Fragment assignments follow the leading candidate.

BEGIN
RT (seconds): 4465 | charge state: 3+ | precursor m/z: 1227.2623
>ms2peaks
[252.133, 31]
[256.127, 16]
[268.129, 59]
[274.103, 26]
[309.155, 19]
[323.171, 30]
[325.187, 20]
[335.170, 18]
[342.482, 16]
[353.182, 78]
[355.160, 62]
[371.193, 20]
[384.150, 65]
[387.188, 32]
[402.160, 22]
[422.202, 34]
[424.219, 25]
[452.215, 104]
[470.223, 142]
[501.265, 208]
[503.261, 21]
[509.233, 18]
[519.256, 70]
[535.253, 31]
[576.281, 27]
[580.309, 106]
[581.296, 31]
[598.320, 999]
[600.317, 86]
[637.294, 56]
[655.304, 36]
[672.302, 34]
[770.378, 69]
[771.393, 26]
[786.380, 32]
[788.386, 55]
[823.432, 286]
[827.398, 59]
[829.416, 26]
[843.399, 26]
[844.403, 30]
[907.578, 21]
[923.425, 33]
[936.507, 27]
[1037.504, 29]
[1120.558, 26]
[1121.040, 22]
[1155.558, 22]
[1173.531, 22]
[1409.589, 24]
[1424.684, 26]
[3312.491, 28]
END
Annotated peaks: 598.32 y5, 823.43 y7, 501.27 y4, 580.31 y5-18, 452.22 int. PPQE, 353.18 int. PPSA, 519.26 int. PP(+15.99)GPPG, 384.15 b5-18, 355.16 int. PQE, 268.13 int. GPP(+15.99), 637.29 b8-18, 655.30 b8, 422.20 int. P(+15.99)GPPG, 387.19 y3-17, 581.30 y5-17, 252.13 int. GPP, 323.17 int. PQP, 936.51 y8, 274.10 b3, 1120.56 y21(2+), 1173.53 b14, 1155.56 b14-18, 402.16 b5, 325.19 int. AGPV, 309.16 int. GPPG, 256.13 int. PSA
Leading candidate: TGDAGPVGPP(+15.99)GPPGPP(+15.99)GPPGPPSAGFDFSFLPQPPQEK
Match confidence: 0.05
Competing matches: TGDAGPVGPPGPP(+15.99)GPP(+15.99)GPPGPPSAGFDFSFLPQPPQEK 0.05; TGDAGPVGPP(+15.99)GPPGPPGPP(+15.99)GPPSAGFDFSFLPQPPQEK 0.05; TGDAGPVGPPGPP(+15.99)GPPGPP(+15.99)GPPSAGFDFSFLPQPPQEK 0.05
Same sequence; the site is what is uncertain.
Measured neutral mass: 3678.765 Da

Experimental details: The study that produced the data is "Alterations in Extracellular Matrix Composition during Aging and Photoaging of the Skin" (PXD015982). The sample material stems from Homo sapiens. Cryo-milled skin was extracted step-wise into a cellular fraction (NaCl/CHAPS), a soluble ECM fraction (chaotrope) and an insoluble ECM fraction (CNBr digest). Each fraction was digested by FASP with trypsin and analysed by nanoLC C18 120-min gradient on an LTQ Orbitrap Velos with top-20 CID. Sample details: material: skin, forearm (sun-exposed); extract: insoluble ECM fraction (CNBr digest). The digestion used trypsin. The instrument was LTQ Orbitrap Velos, and the fragmentation method was HCD.